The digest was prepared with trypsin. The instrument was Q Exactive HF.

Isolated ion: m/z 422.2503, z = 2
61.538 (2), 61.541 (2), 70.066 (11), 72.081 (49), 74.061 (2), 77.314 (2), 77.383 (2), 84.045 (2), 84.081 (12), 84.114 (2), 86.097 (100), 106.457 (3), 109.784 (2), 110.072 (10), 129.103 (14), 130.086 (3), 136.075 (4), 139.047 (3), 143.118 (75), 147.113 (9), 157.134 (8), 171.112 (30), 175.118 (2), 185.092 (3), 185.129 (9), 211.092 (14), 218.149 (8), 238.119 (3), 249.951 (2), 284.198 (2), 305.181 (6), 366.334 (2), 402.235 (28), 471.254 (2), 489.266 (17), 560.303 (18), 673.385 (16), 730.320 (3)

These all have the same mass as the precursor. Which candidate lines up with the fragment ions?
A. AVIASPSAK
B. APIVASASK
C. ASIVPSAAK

Answer: A (AVIASPSAK). Matching the b and y ions to the spectrum gives 9 for A, 2 for B and 2 for C.

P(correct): 99%
Explained peaks: 147.113 = y1, 218.149 = y2, 305.181 = y3, 402.235 = y4, 489.266 = y5, 560.303 = y6, 673.385 = y7, 171.112 = b2, 284.198 = b3, 129.103 = y1-H2O, 130.086 = y1-NH3, 471.254 = y5-H2O, 143.118 = a2, 157.134 = int. IA-CO, 185.092 = int. SP, 185.129 = int. IA, 70.066 = immonium P, 72.081 = immonium V, 84.081 = immonium K-NH3, 86.097 = immonium L/I